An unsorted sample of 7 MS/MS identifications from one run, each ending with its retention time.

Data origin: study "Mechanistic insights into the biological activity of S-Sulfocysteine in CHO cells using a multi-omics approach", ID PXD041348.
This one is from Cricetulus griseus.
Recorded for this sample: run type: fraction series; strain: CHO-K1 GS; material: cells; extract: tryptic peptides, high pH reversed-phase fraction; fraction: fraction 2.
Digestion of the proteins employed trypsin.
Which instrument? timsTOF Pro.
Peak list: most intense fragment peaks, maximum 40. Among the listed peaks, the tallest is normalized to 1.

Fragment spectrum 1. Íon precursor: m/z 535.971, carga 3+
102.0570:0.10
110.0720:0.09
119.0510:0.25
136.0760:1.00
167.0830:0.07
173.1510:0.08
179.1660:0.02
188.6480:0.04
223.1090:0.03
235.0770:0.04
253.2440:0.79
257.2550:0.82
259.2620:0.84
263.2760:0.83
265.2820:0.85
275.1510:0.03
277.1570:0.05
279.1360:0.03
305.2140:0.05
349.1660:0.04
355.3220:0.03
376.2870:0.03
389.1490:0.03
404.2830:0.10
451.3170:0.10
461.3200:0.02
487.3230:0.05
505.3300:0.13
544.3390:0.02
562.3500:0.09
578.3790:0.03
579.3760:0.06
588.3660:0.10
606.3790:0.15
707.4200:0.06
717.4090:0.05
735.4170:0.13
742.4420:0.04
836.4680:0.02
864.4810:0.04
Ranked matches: {"(tmtpro)-VTTEEYQK(tmtpro)": "99%"}
Peak identities:
451.32 → y1 +K(tmtpro)
579.38 → y2 +Q
742.44 → y3 +Y
404.28 → b1 +(tmtpro)-V
505.33 → b2 +T
606.38 → b3 +T
735.42 → b4 +E
562.35 → y2-NH3
487.32 → b2-H2O
588.37 → b3-H2O
717.41 → b4-H2O
376.29 → a1
578.38 → a3
707.42 → a4
136.08 → Imm-Y
305.21 → cleaved tag
Recorded at 70.6 min

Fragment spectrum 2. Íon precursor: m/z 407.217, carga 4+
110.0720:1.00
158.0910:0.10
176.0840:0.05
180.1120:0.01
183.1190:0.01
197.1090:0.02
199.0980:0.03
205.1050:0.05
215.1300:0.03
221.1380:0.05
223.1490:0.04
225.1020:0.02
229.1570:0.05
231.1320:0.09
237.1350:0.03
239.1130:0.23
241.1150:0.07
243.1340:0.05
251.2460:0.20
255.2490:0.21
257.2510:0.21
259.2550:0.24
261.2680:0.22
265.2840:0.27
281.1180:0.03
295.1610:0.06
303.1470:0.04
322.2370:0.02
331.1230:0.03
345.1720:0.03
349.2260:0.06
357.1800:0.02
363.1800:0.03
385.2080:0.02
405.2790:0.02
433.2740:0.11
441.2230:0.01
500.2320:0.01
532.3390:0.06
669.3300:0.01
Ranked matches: {"(tmtpro)-QVHEIQSHMGR": "98%"}
Peak identities:
363.18 → y3 +MGR
500.23 → y4 +H
239.11 → y6+++ +QS
433.27 → b1 +(tmtpro)-Q
532.34 → b2 +V
158.09 → y1-NH3
405.28 → a1
237.14 → internal-VH
243.13 → internal-EI
110.07 → Imm-H
Recorded at 42.7 min

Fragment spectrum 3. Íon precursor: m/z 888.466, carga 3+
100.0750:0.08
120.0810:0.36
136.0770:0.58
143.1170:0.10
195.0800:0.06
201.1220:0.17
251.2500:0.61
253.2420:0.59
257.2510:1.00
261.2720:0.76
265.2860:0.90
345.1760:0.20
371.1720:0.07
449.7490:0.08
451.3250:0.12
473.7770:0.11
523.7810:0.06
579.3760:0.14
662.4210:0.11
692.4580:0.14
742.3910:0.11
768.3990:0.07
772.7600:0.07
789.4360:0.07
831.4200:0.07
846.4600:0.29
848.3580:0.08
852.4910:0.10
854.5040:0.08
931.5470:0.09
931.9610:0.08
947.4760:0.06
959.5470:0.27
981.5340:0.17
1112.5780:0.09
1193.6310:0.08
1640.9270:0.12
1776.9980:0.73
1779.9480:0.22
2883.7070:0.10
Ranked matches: {"(tmtpro)-VQEQGIEYQTAMEC(cam)LQK(tmtpro)": "90%"}
Peak identities:
451.33 → y1 +K(tmtpro)
579.38 → y2 +Q
692.46 → y3 +L
852.49 → y4 +C(cam)
981.53 → y5 +E
1112.58 → y6 +M
789.44 → b4
846.46 → b5 +G
959.55 → b6 +I
931.55 → a6
136.08 → Imm-Y
Recorded at 118.9 min

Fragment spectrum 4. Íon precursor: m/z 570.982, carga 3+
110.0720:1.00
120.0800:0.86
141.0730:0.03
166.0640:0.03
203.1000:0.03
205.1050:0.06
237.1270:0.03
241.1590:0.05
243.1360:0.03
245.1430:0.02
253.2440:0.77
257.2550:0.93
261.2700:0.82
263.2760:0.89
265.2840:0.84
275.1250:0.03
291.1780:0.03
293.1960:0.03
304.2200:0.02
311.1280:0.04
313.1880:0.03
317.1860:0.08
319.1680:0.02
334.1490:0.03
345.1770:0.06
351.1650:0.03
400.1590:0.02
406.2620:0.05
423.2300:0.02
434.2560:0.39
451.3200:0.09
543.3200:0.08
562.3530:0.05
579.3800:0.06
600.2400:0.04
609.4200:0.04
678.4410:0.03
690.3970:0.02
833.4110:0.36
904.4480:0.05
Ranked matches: {"(tmtpro)-EHFDAEVQK(tmtpro)": "99%"}
Peak identities:
451.32 → y1 +K(tmtpro)
579.38 → y2 +Q
678.44 → y3 +V
434.26 → b1 +(tmtpro)-E
833.41 → b4 +HFD
904.45 → b5 +A
562.35 → y2-NH3
406.26 → a1
543.32 → a2
400.16 → internal-HFD
110.07 → Imm-H
120.08 → Imm-F
Recorded at 70.5 min

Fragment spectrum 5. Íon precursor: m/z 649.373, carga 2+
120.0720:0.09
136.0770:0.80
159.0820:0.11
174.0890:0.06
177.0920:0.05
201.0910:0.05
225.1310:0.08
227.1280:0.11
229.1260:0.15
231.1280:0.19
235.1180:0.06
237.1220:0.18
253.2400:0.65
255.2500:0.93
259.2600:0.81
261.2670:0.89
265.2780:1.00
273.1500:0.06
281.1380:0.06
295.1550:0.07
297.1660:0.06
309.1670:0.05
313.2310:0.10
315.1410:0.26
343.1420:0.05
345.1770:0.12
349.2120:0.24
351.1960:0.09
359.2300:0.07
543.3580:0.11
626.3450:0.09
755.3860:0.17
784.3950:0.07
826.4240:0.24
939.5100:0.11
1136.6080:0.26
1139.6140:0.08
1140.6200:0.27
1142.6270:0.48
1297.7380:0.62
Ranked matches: {"(tmtpro)-GTYEALLAR": "99%"}
Peak identities:
543.36 → y5
626.35 → b3 +(tmtpro)-GTY
755.39 → b4 +E
826.42 → b5 +A
939.51 → b6 +L
229.13 → y2-NH3
1297.74 → parent
136.08 → Imm-Y
Recorded at 93.0 min

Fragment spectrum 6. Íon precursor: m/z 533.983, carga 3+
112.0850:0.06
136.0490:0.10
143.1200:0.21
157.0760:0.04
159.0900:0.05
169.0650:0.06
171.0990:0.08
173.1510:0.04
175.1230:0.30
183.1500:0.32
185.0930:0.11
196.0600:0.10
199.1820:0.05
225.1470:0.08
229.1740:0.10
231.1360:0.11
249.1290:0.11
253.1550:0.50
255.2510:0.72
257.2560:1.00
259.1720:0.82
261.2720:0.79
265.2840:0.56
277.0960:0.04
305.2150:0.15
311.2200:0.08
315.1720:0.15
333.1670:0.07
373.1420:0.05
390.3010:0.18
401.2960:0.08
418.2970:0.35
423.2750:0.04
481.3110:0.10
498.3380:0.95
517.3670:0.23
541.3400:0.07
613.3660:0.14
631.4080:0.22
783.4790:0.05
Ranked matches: {"(tmtpro)-IVNEGGIDPLLR": "99%"}
Peak identities:
498.34 → y4
613.37 → y5 +D
783.48 → y7 +GI
418.30 → b1 +(tmtpro)-I
517.37 → b2 +V
631.41 → b3 +N
481.31 → y4-NH3
390.30 → a1
112.09 → Imm-R-NH3
305.22 → cleaved tag
Recorded at 124.9 min

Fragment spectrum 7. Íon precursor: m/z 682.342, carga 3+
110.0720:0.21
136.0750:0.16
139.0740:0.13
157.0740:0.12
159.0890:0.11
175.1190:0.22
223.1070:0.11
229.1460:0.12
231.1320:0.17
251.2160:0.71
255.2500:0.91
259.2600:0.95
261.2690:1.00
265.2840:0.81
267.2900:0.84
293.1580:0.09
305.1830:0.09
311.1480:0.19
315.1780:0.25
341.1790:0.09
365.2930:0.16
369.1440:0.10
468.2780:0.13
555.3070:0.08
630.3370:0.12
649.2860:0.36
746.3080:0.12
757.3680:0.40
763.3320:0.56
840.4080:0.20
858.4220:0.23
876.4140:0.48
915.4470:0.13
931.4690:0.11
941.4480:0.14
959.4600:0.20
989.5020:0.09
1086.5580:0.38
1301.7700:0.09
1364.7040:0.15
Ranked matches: {"(tmtpro)-YSSDTTPLLNGSSQDR": "99%"}
Peak identities:
175.12 → y1 +R
649.29 → y6
763.33 → y7 +N
876.41 → y8 +L
989.50 → y9 +L
1086.56 → y10 +P
468.28 → b1 +(tmtpro)-Y
555.31 → b2 +S
757.37 → b4 +SD
858.42 → b5 +T
959.46 → b6 +T
746.31 → y7-NH3
840.41 → b5-H2O
941.45 → b6-H2O
931.47 → a6
136.08 → Imm-Y
Recorded at 85.4 min